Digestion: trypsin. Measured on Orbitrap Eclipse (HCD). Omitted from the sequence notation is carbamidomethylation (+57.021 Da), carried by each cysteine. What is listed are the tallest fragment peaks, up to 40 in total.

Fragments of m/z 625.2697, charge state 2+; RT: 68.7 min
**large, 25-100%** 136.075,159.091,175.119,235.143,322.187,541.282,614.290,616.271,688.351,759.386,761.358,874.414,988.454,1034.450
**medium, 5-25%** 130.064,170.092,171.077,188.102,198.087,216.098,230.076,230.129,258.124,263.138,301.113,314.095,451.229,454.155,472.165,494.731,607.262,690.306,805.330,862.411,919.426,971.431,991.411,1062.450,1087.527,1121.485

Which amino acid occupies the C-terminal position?
The residue is arginine (R).

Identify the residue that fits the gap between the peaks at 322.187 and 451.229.
The gap amounts to 129.042; the matching residue is glutamate (E) at residue mass 129.043.

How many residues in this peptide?
10 residues.

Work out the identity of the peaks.
  616.27 parent-H2O++
  136.08 imm. Y
  614.29 y4+
  761.36 y5+
  322.19 y2+
  1034.45 y8+
  175.12 y1+
  919.43 y7+
  451.23 y3+
  1121.49 y9+
  862.41 y6+
  472.17 b5-NH3+
  198.09 b2-H2O+
  188.10 a2+
  216.10 b2+
  314.10 b3-NH3+

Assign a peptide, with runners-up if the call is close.
QSDGTFYEFR - 90%